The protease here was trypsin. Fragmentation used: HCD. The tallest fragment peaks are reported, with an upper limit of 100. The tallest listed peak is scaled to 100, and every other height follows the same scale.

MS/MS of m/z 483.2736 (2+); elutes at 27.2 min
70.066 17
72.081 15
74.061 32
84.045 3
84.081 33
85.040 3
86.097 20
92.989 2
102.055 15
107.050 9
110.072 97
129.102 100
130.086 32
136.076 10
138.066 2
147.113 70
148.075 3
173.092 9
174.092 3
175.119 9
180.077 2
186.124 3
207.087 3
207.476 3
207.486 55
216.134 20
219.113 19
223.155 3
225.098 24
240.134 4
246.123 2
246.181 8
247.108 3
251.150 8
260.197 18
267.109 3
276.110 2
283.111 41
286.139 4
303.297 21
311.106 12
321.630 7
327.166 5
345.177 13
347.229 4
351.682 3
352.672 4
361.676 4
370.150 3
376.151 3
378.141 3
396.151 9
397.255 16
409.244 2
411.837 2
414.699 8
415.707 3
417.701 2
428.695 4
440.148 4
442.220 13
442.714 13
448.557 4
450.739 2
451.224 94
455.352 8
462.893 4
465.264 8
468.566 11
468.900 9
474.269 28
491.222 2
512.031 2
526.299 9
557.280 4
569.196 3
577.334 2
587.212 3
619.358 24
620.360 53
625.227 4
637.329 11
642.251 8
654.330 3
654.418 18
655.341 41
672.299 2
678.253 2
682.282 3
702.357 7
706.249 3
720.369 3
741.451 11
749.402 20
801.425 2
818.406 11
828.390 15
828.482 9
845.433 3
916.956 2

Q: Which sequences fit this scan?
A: HSSPPLTVK
Probability correct: 99%

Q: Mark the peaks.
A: 70.066: P immonium; 72.081: V immonium; 74.061: T immonium; 84.081: K-NH3 immonium; 86.097: L/I immonium; 110.072: H immonium; 129.102: y1-H2O+; 130.086: y1-NH3+; 147.113: y1+; 207.087: b2-H2O+; 225.098: b2+; 246.181: y2+; 347.229: y3+; 351.682: b7-H2O++; 409.244: int PPLT; 474.269: precursor-H2O++; 654.418: y6+; 702.357: b7-H2O+; 720.369: b7+; 741.451: y7+; 801.425: b8-H2O+; 828.482: y8+
Probable co-eluting peptide: M(+15.99)YEEHLK, 2+, precursor 483.22. Ions: 260.197: y2+; 311.106: b2+; 397.255: y3+; 440.148: b3+; 526.299: y4+; 655.341: y5+; 706.249: b5+; 818.406: y6+